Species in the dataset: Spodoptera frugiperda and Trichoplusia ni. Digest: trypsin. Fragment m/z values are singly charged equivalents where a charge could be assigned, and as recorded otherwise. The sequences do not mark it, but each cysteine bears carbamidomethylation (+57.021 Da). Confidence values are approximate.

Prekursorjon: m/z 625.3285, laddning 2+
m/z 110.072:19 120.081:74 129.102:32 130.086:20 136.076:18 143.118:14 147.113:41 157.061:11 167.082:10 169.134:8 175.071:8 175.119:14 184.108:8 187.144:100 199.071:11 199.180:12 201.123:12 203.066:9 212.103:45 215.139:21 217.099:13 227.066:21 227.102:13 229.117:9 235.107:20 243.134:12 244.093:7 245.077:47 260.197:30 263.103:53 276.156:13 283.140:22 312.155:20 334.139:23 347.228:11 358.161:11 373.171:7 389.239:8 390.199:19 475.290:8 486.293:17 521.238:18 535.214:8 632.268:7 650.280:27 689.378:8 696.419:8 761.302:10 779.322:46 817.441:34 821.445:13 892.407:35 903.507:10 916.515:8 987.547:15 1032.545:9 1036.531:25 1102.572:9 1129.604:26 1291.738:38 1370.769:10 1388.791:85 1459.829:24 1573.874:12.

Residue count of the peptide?
11 residues long.

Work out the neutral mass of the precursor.
(m/z − 1.00728) × 2 = 1248.642 Da.

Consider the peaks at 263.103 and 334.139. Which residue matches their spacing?
The gap amounts to 71.036; the matching residue is alanine (A) at residue mass 71.037.

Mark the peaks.
147.113,y1
260.197,y2
347.228,y3
475.290,y4
817.441,y7
916.515,y8
987.547,y9
1102.572,y10
263.103,b2
334.139,b3
129.102,y1-18
130.086,y1-17
235.107,a2
120.081,immonium F

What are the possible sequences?
FDAVDNIQSLK (highly likely, 90%)

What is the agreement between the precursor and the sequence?
A theoretical m/z of 625.3248 puts the error at +5.9 ppm.

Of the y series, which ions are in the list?
y1, y2, y3, y4, y7, y8, y9 and y10.

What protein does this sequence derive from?
Ataxin-10 (LOC118281960, A0A9R0ET54, Spodoptera frugiperda), residues 441 to 451; number of other genes with the same peptide: 1.

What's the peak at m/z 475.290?
The peak at m/z 475.290 is assigned to y4, which represents the last 4 residues (QSLK), charge 1+.